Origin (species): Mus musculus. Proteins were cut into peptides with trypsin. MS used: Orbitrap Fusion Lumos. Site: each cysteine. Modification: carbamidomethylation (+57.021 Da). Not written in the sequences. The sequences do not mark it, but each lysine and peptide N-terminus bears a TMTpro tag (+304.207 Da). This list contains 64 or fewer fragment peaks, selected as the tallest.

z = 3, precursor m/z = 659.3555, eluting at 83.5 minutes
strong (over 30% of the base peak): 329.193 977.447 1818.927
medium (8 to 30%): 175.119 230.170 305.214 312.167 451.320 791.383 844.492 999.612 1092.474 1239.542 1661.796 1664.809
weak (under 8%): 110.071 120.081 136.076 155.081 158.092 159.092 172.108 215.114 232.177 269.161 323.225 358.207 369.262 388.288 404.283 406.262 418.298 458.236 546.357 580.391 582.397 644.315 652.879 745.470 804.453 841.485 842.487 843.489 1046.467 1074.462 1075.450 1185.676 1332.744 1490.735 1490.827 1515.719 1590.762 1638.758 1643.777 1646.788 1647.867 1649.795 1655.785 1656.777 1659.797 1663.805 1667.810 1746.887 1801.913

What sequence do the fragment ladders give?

The neutral mass calculated from the precursor m/z 659.3555 and charge 3+ is 1975.045 Da.

With water plus a proton (19.018) as the starting point, the y ladder from the C-terminus reads:
y1 175.119: +156.101 = R
y3 329.193: +154.074 = perhaps G + P (order unknown)
y4 458.236: +129.043 = E
y5 644.315: +186.079 = W
y6 791.383: +147.068 = F
y 977.447: +186.064 = perhaps W, or A + D, or E + G (order unknown)
y 1092.474: +115.027 = a mass that would fit D
y 1239.542: +147.068 = F
Subtract the last y ion from the whole peptide (MH+): 736.51 = K(+304.21) with the terminal +304.21

With a proton (1.007) as the starting point, the b ladder from the N-terminus reads:
b 999.612: +998.605 = unidentified residues
b 1185.676: +186.064 = perhaps W, or A + D, or E + G (order unknown)
b 1332.744: +147.068 = F
b 1647.867: +315.123 = perhaps E + W (order unknown)
Between the last b ion and the whole peptide (MH+ - H2O): 310.17 = unidentified residues

That gives KF(115.027 Da)(186.064 Da)FWE(154.074 Da)R; these steps do not settle the rest.

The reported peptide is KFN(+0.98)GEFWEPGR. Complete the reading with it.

The gap of 115.027 is N(+0.98), calculated 115.027.
The gap of 186.064 is GE, calculated 186.064.
The gap of 154.074 is PG, calculated 154.074.
Whole peptide: calculated 1975.045 Da, measured 1975.045.

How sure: 99%
Interpreted peaks: imm. F at 120.081, internal PG at 155.081, y1-NH3 at 158.092, imm. W at 159.092, y1 at 175.119, y2-NH3 at 215.114, whole tag at 305.214, y3-NH3 at 312.167, y3 at 329.193, b1++ at 369.262, y4 at 458.236, y5 at 644.315, y6 at 791.383, y8 at 977.447, b3 at 999.612, y9-H2O at 1074.462, y9-NH3 at 1075.450, y9 at 1092.474, b5 at 1185.676, y10 at 1239.542, b6 at 1332.744, b8 at 1647.867